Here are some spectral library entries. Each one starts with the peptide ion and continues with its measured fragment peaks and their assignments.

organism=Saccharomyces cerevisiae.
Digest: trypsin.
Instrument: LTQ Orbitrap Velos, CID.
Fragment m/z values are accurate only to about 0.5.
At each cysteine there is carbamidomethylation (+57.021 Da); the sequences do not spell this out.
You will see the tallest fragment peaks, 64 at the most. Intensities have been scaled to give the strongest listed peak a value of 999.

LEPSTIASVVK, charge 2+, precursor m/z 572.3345
215.11	41	a2
243.09	78	b2
350.21	17	?
422.22	24	?
432.32	15	y4
433.37	33	?
442.41	52	y9-H2O 2+
451.38	999	y9 2+
452.33	15	?
503.33	22	y5
528.28	12	b5
592.31	33	?
616.43	15	?
707.54	10	?
712.57	11	?
717.43	35	y7
718.48	10	y7 isotope
780.45	13	?
804.52	14	?
830.55	13	?
879.49	24	?
880.62	18	?
901.57	339	y9
902.57	79	y9 isotope
959.56	15	?
Match probability: 0.99

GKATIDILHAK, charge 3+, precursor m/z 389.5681
129.07	143	?
130.10	99	?
158.14	110	?
172.05	109	?
173.10	241	?
175.08	526	?
199.21	104	?
201.11	181	?
215.19	98	?
217.12	488	?
234.15	300	?
243.21	196	?
245.12	300	?
262.12	289	?
291.26	266	y5 2+
319.18	131	?
332.30	106	?
336.34	121	?
337.30	196	y3-H2O
341.29	164	?
342.92	135	?
344.38	106	?
345.34	167	?
346.27	354	?
347.35	111	?
348.54	173	?
353.33	145	?
354.23	181	?
355.32	390	y3
356.46	108	y3 isotope
357.56	144	?
358.30	264	b4
359.44	142	?
360.43	116	?
361.28	261	?
365.32	185	?
405.39	99	y7 2+
432.11	150	?
442.53	95	?
448.95	110	?
458.47	116	?
459.44	222	?
460.45	116	?
462.53	102	?
468.39	366	y4
469.40	121	y4 isotope
471.30	241	b5
475.30	97	b9 2+
481.05	117	?
485.39	277	?
491.52	526	y9 2+
505.29	159	?
516.35	751	?
517.34	175	?
533.38	999	?
534.31	307	?
550.35	181	?
576.38	704	?
577.35	299	?
581.47	130	y5
586.39	257	b6
646.44	352	?
647.46	127	?
696.47	173	y6
Match probability: 0.99